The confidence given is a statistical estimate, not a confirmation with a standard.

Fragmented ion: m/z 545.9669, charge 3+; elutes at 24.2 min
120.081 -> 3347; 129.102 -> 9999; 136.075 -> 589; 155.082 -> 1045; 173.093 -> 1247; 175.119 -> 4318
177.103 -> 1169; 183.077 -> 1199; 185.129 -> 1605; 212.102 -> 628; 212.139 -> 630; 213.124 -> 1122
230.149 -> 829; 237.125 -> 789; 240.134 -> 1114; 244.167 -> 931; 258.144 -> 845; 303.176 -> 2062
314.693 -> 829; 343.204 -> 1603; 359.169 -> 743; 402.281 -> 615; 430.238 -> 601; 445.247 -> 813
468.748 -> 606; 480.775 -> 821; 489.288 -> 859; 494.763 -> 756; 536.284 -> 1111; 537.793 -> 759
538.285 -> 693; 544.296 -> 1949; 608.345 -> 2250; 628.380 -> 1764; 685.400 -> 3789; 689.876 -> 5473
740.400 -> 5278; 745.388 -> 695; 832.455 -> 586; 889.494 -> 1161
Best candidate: [Carbamidomethyl]-VTYKVEATRVEQR
Confidence: 0.85
Formula: C70H118N22O23; Calculated monoisotopic mass: 1634.8740 Da; Explained intensity: 57%; Cleavages seen: 8 of 12; From protein: DNA-directed RNA polymerase subunit alpha (rpoA, A0ABY6IA33); Location: 174-186; Observed mass: 1634.879 Da
Matched peaks:
129.102	a1
136.075	immonium Y
155.082	int AT-H2O
173.093	int AT
175.119	y1
230.149	a2
240.134	b2-H2O
258.144	b2
303.176	y2
430.238	y7^2+
494.763	y8^2+
544.296	y9^2+
608.345	y10^2+
689.876	y11^2+
740.400	y12^2+

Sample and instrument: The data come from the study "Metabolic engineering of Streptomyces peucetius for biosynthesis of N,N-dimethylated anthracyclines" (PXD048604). Taxon: Streptomyces peucetius subsp. caesius. Digestion: trypsin. The instrument in this experiment was Q Exactive HF; ions were fragmented by HCD.